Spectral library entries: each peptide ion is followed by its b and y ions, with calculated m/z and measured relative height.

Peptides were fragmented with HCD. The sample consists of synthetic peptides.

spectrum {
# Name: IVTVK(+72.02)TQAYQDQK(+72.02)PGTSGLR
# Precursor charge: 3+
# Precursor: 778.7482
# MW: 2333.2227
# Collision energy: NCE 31
'175.119','7' [y1]
'213.160','7' [b2]
'288.203','1' [y2]
'307.200','1' [b5^2]
'314.207','5' [b3]
'344.193','23' [y7^2]
'345.224','3' [y3]
'413.276','2' [b4]
'432.257','5' [y4]
'444.251','5' [y8^2]
'457.271','2' [b8^2]
'533.304','2' [y5]
'590.326','8' [y6]
'613.392','2' [b5]
'629.823','1' [y11^2]
'687.378','100' [y7]
'711.355','1' [y12^2]
'714.440','2' [b6]
'746.873','1' [y13^2]
'824.433','1' [b13^2]
'842.498','3' [b7]
'872.959','1' [b14^2]
'887.495','9' [y8]
'913.535','7' [b8]
'961.484','1' [y16^2]
'1015.553','4' [y9]
'1076.599','2' [b9]
'1130.580','7' [y10]
'1204.657','1' [b10]
'1258.639','2' [y11]
'1319.684','1' [b11]
'1421.702','2' [y12]
'1447.743','1' [b12]
'1492.739','1' [y13]
'1620.798','1' [y14]
'1721.845','1' [y15]
}

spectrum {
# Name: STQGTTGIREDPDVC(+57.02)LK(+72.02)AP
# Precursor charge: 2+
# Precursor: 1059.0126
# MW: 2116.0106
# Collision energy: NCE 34
'116.071','22' [y1]
'187.108','29' [y2]
'189.087','3' [b2]
'317.146','3' [b3]
'374.167','3' [b4]
'387.224','13' [y3]
'679.813','6' [b13^2]
'729.347','8' [b14^2]
'902.469','7' [b9]
'1031.512','8' [b10]
'1146.539','100' [b11]
'1358.618','66' [b13]
'1457.687','36' [b14]
}

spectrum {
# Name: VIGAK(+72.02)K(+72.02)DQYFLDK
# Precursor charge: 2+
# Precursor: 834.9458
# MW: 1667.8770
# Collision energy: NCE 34
'147.113','100' [y1]
'213.160','21' [b2]
'262.140','34' [y2]
'270.181','32' [b3]
'341.218','12' [b4]
'375.224','29' [y3]
'522.292','18' [y4]
'664.840','14' [y9^2]
'685.356','20' [y5]
'813.414','24' [y6]
'928.441','39' [y7]
'1128.557','40' [y8]
'1328.673','23' [y9]
'1399.710','10' [y10]
'1456.732','30' [y11]
}

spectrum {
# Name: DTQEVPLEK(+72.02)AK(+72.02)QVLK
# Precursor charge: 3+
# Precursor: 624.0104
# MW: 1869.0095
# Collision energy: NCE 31
'147.113','88' [y1]
'217.082','32' [b2]
'244.166','12' [y4^2]
'260.197','59' [y2]
'344.224','9' [y5^2]
'345.140','20' [b3]
'359.265','29' [y3]
'379.742','26' [y6^2]
'474.183','41' [b4]
'479.800','33' [y7^2]
'487.324','35' [y4]
'556.777','4' [b9^2]
'573.251','22' [b5]
'592.296','37' [b10^2]
'600.864','3' [y9^2]
'649.390','100' [y10^2]
'670.304','3' [b6]
'687.440','70' [y5]
'698.924','4' [y11^2]
'758.477','80' [y6]
'805.917','39' [b13^2]
'912.431','6' [b8]
'958.593','37' [y7]
'1087.636','20' [y8]
'1112.547','13' [b9]
'1200.720','17' [y9]
'1297.773','22' [y10]
}

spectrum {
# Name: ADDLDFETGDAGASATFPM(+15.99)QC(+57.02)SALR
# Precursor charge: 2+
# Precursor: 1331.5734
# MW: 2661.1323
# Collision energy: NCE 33
'175.119','75' [y1]
'187.071','23' [b2]
'288.203','22' [y2]
'302.098','100' [b3]
'359.240','26' [y3]
'446.272','32' [y4]
'530.209','48' [b5]
'677.278','36' [b6]
'806.320','32' [b7]
}

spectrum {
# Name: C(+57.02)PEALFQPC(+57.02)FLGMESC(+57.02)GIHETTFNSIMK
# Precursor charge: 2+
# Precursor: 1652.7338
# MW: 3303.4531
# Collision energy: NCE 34
'258.091','42' [b2]
'278.153','27' [y2]
'387.133','67' [b3]
'458.170','100' [b4]
'571.254','52' [b5]
'592.312','20' [y5]
'718.323','22' [b6]
'739.381','17' [y6]
'846.381','26' [b7]
'941.476','23' [y8]
'1207.578','32' [y10]
}

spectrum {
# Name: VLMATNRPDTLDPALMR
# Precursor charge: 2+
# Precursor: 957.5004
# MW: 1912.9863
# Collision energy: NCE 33
'175.119','13' [y1]
'213.160','4' [b2]
'587.333','100' [y5]
'786.429','5' [b7]
'916.492','6' [y8]
'998.509','16' [b9]
'1128.572','6' [y10]
'1327.667','79' [b12]
'1495.757','3' [b14]
'1739.882','3' [b16]
}

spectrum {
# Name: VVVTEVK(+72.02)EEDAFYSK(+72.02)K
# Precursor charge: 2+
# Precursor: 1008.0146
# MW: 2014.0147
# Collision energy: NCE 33
'147.113','60' [y1]
'199.144','85' [b2]
'298.213','21' [b3]
'347.229','42' [y2]
'399.260','40' [b4]
'434.261','65' [y3]
'528.303','33' [b5]
'597.324','68' [y4]
'815.430','34' [y6]
'1059.499','33' [y8]
'1188.542','70' [y9]
'1388.658','100' [y10]
'1487.726','58' [y11]
}

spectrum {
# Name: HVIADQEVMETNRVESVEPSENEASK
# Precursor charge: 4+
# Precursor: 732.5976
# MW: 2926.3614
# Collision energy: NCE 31
'147.113','9' [y1]
'234.145','8' [y2]
'237.135','36' [b2]
'305.182','5' [y3]
'332.674','4' [b6^2]
'350.219','17' [b3]
'382.675','3' [y7^2]
'397.196','5' [b7^2]
'421.256','9' [b4]
'431.201','59' [y8^2]
'434.225','2' [y4]
'446.730','6' [b8^2]
'508.581','2' [b13^3]
'512.250','1' [b9^2]
'536.283','9' [b5]
'545.257','1' [y10^2]
'548.267','11' [y5]
'576.771','3' [b10^2]
'588.773','1' [y11^2]
'613.628','1' [b16^3]
'627.295','1' [b11^2]
'635.633','1' [y17^3]
'646.651','1' [b17^3]
'664.341','21' [b6]
'677.310','7' [y6]
'679.313','1' [y18^3]
'684.317','4' [b12^2]
'762.367','6' [b13^2]
'764.342','9' [y7]
'793.384','59' [b7]
'811.901','11' [b14^2]
'836.378','1' [y22^3]
'861.395','100' [y8]
'876.423','15' [b15^2]
'888.424','6' [y16^2]
'892.452','20' [b8]
'919.939','16' [b16^2]
'952.945','16' [y17^2]
'969.473','5' [b17^2]
'990.437','8' [y9]
'1018.465','29' [y18^2]
'1023.493','4' [b9]
'1033.994','10' [b18^2]
'1068.000','4' [y19^2]
'1089.506','1' [y10]
'1132.521','1' [y20^2]
'1152.535','2' [b10]
'1176.538','14' [y11]
'1190.558','1' [b21^2]
'1196.550','1' [y21^2]
'1289.582','1' [y23^2]
'1305.580','2' [y12]
'1404.649','1' [y13]
}

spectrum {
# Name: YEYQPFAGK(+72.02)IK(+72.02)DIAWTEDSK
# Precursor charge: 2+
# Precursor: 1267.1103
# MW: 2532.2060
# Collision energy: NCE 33
'147.113','6' [y1]
'234.145','26' [y2]
'293.113','100' [b2]
'349.172','18' [y3]
'456.177','16' [b3]
'478.214','13' [y4]
'579.262','41' [y5]
'584.235','5' [b4]
'681.288','2' [b5]
'765.341','33' [y6]
'836.378','35' [y7]
'899.393','2' [b7]
'949.463','15' [y8]
'1064.490','17' [y9]
'1156.531','2' [b9]
'1264.606','15' [y10]
'1377.690','12' [y11]
'1634.827','8' [y13]
'1705.864','3' [y14]
'1949.985','3' [y16]
}

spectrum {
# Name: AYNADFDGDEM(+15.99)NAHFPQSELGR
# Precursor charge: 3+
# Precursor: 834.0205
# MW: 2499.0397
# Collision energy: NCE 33
'175.119','17' [y1]
'232.140','4' [y2]
'235.108','28' [b2]
'345.224','11' [y3]
'349.151','28' [b3]
'420.188','5' [b4]
'474.267','4' [y4]
'535.773','5' [y9^2]
'561.299','8' [y5]
'701.830','3' [y12^2]
'786.410','100' [y7]
'852.376','14' [y15^2]
'909.889','12' [y16^2]
'933.479','47' [y8]
'969.358','5' [b9]
'983.423','12' [y17^2]
'1040.937','10' [y18^2]
'1070.538','29' [y9]
'1076.455','5' [y19^2]
'1133.477','5' [y20^2]
'1141.575','11' [y10]
'1255.618','9' [y11]
}